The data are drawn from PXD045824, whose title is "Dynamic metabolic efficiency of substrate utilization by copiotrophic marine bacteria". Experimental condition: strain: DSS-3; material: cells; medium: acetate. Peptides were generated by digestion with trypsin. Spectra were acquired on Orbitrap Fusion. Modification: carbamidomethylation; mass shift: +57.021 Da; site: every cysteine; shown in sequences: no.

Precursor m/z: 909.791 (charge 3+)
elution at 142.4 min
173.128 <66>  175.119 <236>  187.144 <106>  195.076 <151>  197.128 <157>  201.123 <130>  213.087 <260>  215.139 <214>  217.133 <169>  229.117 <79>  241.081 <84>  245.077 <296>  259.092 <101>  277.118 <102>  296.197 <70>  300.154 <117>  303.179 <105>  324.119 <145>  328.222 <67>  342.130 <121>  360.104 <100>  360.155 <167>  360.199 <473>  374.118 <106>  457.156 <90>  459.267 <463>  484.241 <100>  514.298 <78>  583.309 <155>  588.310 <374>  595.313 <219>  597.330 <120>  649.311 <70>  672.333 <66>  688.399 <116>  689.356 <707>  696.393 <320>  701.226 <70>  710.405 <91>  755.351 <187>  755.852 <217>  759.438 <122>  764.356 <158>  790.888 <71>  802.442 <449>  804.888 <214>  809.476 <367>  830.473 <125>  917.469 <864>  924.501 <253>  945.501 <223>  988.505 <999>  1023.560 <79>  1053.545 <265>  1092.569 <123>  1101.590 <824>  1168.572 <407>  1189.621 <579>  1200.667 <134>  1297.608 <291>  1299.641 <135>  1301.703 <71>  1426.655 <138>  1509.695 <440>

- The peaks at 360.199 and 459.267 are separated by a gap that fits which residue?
  The difference is 99.068, which corresponds to valine (V), residue mass 99.068.

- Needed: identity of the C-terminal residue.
  Arginine [R].

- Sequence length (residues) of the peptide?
  It contains 25 residues.

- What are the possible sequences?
  1. VPVGTEILDEDEETVLADLTEVGQR (confidence 90%)
2. PVVGTEILDEDEETVLADLTEVGQR (confidence 5%)
Two adjacent residues could be the other way round.

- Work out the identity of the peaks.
  y1 175.12, y2 303.18, y3 360.20, y4 459.27, y5 588.31, y6 689.36, y7 802.44, y8 917.47, y9 988.51, y10 1101.59, y11 1200.67, y12 1301.70, b2 197.13, b3 296.20, b6 583.31, b7 696.39, b8 809.48, b9 924.50, b10 1053.55, b11 1168.57, b12 1297.61, b13 1426.66, y6-NH3 672.33, b14-H2O 1509.70, int. TV-CO 173.13, int. LT-CO 187.14, int. TV 201.12, int. LT 215.14, int. LD 229.12, int. EE-H2O 241.08, int. DE 245.08, int. EE 259.09, int. LAD 300.15, int. DED 360.10, int. EDE 374.12, int. PVGTE 484.24

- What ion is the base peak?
  The signal at m/z 988.505 is annotated y9: the last 9 residues (ADLTEVGQR), charge 1+.

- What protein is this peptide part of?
  GTPase Obg (obg, Q5LRY4, Ruegeria pomeroyi), residues 90 to 114.

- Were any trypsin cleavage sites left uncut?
  Zero missed sites.

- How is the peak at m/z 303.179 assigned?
  What appears at m/z 303.179 is y2, namely the last 2 residues (QR), charge 1+.